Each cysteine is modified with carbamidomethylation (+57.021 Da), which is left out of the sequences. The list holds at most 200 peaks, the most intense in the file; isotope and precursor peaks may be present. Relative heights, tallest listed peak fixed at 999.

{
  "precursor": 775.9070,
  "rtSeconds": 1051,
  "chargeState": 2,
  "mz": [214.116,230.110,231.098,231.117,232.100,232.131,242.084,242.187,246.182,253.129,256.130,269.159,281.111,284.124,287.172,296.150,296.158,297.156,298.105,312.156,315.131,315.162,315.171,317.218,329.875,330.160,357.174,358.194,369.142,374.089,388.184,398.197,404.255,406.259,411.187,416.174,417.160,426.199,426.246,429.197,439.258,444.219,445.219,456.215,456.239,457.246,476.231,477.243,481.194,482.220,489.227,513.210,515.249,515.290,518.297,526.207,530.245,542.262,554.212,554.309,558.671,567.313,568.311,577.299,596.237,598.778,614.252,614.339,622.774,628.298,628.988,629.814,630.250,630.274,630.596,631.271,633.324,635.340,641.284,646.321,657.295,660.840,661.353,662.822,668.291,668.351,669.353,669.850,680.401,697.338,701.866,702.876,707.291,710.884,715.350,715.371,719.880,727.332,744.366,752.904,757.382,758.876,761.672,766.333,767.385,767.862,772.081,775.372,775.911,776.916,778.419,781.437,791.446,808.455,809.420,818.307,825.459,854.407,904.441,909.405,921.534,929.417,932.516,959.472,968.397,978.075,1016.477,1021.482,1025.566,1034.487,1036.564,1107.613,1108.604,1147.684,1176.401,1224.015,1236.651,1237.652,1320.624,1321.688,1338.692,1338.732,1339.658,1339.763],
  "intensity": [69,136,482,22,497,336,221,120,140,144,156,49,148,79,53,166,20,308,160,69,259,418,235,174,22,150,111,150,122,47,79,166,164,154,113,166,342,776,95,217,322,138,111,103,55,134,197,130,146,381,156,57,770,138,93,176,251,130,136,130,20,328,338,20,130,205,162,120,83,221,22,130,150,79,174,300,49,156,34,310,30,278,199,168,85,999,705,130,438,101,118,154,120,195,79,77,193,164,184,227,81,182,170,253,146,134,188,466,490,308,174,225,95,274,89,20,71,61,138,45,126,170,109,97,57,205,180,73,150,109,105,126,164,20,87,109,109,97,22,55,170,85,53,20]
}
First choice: NVTEADIQLYSGLK, 99%
Calculated mass: 1549.7988 Da; Bonds covered: 10 of 13; Taxon: Saccharomyces cerevisiae
Annotation: b2+ = 214.116, y2-H2O+ = 242.187, a3+ = 287.172, b3-H2O+ = 297.156, b3+ = 315.162, y3+ = 317.218, y4+ = 404.255, internal-TEAD = 417.160, b4-H2O+ = 426.199, internal-EADI = 429.197, b5+ = 515.249, internal-IQLY = 518.297, y10++ = 554.309, y5+ = 567.313, b6+ = 630.274, y12-NH3++ = 660.840, y6+ = 680.401, prec-NH3++ = 767.385, prec++ = 775.911, y7-NH3+ = 791.446, y7+ = 808.455, b8-NH3+ = 854.407, y8+ = 921.534, y9+ = 1036.564, y10+ = 1107.613, y11+ = 1236.651, y11+ iso1 = 1237.652

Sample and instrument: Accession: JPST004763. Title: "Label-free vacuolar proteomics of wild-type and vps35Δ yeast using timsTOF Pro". Sample source (organism): Saccharomyces cerevisiae. Sample details: strain: BY4741; material: isolated vacuoles; genotype: vps35 deletion; time: stationary phase. Enzyme: trypsin. Acquisition was done on timsTOF Pro.